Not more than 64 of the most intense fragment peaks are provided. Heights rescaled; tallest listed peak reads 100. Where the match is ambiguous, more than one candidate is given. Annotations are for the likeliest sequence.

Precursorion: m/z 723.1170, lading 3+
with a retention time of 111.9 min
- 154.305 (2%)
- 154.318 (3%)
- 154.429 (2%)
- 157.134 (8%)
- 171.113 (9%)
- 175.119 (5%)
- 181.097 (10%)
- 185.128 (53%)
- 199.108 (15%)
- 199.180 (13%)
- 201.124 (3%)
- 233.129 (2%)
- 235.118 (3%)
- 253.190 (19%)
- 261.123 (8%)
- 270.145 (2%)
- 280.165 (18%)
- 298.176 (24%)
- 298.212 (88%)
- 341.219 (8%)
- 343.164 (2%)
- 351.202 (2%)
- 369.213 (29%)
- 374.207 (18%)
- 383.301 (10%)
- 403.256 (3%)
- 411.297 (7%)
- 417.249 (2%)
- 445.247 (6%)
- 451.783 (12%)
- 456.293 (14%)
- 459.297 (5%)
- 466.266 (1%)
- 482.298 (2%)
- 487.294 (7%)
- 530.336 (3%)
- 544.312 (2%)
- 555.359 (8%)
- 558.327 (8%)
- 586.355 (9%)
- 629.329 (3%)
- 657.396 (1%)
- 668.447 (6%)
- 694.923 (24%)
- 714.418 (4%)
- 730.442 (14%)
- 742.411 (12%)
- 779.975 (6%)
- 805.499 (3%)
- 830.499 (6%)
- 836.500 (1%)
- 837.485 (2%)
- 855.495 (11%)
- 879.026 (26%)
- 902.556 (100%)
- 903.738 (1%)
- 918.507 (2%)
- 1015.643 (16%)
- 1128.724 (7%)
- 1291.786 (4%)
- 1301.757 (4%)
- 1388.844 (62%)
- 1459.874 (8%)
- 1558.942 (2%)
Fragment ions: 902.556 = y8 | 298.212 = b3 | 1388.844 = y12 | 185.128 = b2 | 369.213 = int. PTVA | 879.026 = y16^2+ | 694.923 = y12^2+ | 298.176 = int. PTV | 280.165 = int. PTV-H2O | 374.207 = int. PYL | 1015.643 = y9 | 199.108 = int. PT | 730.442 = y13^2+ | 456.293 = y4 | 451.783 = y8^2+ | 181.097 = int. PT-H2O | 383.301 = a4 | 171.113 = int. VA | 555.359 = y5 | 1459.874 = y13 | 157.134 = a2 | 261.123 = int. PY | 487.294 = int. PYLI | 411.297 = b4 | 1128.724 = y10 | 445.247 = int. APYL | 779.975 = y14^2+ | 830.499 = y15^2+ | 668.447 = y6 | 175.119 = y1 | 1291.786 = y11 | 805.499 = y7 | 235.118 = int. PH | 629.329 = int. PTVAPY | 403.256 = y7^2+ | 201.124 = int. TV | 1558.942 = y14 | 233.129 = int. PY-CO | 466.266 = int. PTVAP
What it could be:
- LAIIPTVAPYLIPHLVPALR | 99%
Calculated mass: 2166.3293 Da | Mass error: -0.0 ppm | Share of listed intensity explained: 84% | Backbone bonds with an ion: 16 of 19 | From protein: Transcriptional regulator, LysR family (Pden_0724, A1AZZ2) | Taxon: Paracoccus denitrificans | Residues whose order the peaks leave open: L1-A2, P17-L19

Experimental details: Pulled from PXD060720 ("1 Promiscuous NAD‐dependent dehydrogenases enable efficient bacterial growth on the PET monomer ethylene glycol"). Species sampled: Paracoccus denitrificans SD1. Experimental condition: material: cells. For digestion, trypsin was used. Peptides were fragmented with HCD and the spectra were recorded on Orbitrap Exploris 480.